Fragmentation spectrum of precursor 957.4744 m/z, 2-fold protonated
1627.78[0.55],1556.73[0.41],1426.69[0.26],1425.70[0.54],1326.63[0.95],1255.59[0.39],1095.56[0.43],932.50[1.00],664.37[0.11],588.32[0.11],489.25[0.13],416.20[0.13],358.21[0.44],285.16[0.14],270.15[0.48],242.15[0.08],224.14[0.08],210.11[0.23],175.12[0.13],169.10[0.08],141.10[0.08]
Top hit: [Carbamidomethyl]-TKAMVAC[Carbamidomethyl]YPGNGLGYVR - 65%; else TK[Carbamidomethyl]AMVAC[Carbamidomethyl]YPGNGLGYVR - 10%
These differ only in where the modification sits.
Peak annotations, assuming the first:
1627.78[0.55] (y15),1556.73[0.41] (y14),1426.69[0.26] (?),1425.70[0.54] (y13),1326.63[0.95] (y12),1255.59[0.39] (y11),1095.56[0.43] (y10),932.50[1.00] (y9),664.37[0.11] (y6),588.32[0.11] (b5),489.25[0.13] (b4),416.20[0.13] (?),358.21[0.44] (b3),285.16[0.14] (internal-NGL),270.15[0.48] (b2-NH3),242.15[0.08] (?),224.14[0.08] (?),210.11[0.23] (?),175.12[0.13] (y1),169.10[0.08] (?),141.10[0.08] (?)

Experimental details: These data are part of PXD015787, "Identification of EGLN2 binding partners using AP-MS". Source organism: Homo sapiens. Conditions of this sample: material: cell lysate GST pull-down; extract: GST affinity purification, tryptic peptides. The protease here was trypsin. MS/MS on Q Exactive, fragmentation by HCD.